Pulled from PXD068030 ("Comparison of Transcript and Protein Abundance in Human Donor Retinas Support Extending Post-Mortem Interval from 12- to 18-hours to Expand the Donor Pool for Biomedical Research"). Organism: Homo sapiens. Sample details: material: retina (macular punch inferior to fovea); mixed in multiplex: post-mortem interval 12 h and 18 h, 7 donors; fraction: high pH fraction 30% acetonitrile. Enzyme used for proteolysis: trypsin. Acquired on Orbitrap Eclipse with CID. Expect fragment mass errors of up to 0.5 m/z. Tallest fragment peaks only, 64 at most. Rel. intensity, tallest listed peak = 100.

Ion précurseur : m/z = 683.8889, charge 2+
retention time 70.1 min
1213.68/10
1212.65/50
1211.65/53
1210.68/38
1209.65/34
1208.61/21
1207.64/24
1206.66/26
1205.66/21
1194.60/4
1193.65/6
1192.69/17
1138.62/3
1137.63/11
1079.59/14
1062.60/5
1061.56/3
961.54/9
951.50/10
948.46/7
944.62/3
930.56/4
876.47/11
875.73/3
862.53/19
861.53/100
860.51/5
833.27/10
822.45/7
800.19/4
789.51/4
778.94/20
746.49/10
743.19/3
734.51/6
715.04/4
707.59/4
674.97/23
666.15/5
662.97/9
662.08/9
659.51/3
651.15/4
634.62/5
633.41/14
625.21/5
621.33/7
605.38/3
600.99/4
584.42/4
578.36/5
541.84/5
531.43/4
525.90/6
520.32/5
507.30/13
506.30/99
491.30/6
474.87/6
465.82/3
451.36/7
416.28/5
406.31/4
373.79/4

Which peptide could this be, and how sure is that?
(+304.21)-TNIIDSMLR
Probability: 0.99
Other possibilities: none found

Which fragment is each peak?
y4 at 506.30, y5 at 621.33, y6 at 734.51, y8 at 961.54, b1 at 406.31, b2 at 520.32, b3 at 633.41, b4 at 746.49, b5 at 861.53, b6 at 948.46, b7 at 1079.59, b8 at 1192.69, b6-H2O at 930.56, b7-H2O at 1061.56, b7-NH3 at 1062.60, a3 at 605.38, parent-H2O²⁺ at 674.97, y4 iso1 at 507.30, b5 iso1 at 862.53, b8 iso1 at 1193.65

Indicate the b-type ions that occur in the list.
b1, b2, b3, b4, b5, b6, b7 and b8.

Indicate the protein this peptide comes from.
Retinal guanylyl cyclase 1 (GUCY2D, Q02846), residues 814 to 822 (shared; other genes: 1).

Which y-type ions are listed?
y4, y5, y6 and y8.